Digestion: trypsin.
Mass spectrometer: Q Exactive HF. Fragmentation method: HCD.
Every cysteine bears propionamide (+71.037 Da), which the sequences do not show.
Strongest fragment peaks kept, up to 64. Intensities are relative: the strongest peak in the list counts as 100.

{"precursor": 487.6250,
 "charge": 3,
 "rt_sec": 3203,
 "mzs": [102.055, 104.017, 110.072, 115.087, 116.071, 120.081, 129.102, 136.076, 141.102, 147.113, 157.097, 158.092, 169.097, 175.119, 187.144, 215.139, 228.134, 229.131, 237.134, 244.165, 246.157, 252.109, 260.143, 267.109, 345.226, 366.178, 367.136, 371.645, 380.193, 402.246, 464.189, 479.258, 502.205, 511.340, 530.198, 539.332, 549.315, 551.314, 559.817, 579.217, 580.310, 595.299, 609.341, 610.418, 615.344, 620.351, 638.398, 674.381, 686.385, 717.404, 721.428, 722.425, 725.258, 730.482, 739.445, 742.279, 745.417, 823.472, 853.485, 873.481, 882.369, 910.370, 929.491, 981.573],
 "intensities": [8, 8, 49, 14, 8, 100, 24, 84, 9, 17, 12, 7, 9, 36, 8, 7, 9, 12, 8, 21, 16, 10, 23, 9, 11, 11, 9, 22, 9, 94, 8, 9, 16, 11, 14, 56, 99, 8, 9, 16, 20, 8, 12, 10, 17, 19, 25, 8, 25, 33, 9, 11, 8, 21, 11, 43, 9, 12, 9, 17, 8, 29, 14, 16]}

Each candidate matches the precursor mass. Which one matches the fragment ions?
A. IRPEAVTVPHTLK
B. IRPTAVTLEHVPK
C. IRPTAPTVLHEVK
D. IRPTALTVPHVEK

Answer B: IRPTAVTLEHVPK.

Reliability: high, 99%
Assigned peaks:
102.055: immonium E
110.072: immonium H
129.102: y1-H2O
147.113: y1
175.119: b3-H2O++
244.165: y2
366.178: internal-EHV
380.193: internal-LEH
479.258: internal-LEHV
539.332: b5
551.314: b10-NH3++
559.817: b10++
609.341: y5
638.398: b6
674.381: y12++
721.428: b7-H2O
722.425: y6
739.445: b7
823.472: y7
981.573: b9